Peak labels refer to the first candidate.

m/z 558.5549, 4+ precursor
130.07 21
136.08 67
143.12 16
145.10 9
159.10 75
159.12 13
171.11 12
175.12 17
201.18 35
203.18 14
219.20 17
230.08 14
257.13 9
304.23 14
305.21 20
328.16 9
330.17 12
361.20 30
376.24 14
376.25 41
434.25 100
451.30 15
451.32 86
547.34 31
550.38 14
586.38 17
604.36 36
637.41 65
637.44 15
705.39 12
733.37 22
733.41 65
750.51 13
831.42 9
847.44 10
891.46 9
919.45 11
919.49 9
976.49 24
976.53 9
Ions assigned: 451.32 y1 +K(itraq8); 550.38 y2 +V; 637.41 y3 +S; 750.51 y4 +L; 434.25 b1 +(itraq8)-E; 547.34 b2 +L; 604.36 b3 +G; 733.41 b4 +E; 919.49 b5 +W; 976.49 b6 +G; 143.12 internal-LG-CO; 171.11 internal-LG; 136.08 immonium Y; 305.21 cleaved tag
Proposed peptide: (itraq8)-ELGEWGLDNYLSVK(itraq8), high
Mods: an iTRAQ 8-plex tag on the N-terminus and an iTRAQ 8-plex tag on K14
Monoisotopic mass: 2230.2095 Da
Matched intensity: 54%
Backbone bonds with an ion: 10 of 13
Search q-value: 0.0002

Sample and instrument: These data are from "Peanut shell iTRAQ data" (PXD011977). The sample was obtained from Arachis hypogaea. Protease: trypsin. Instrument for these spectra: TripleTOF 5600.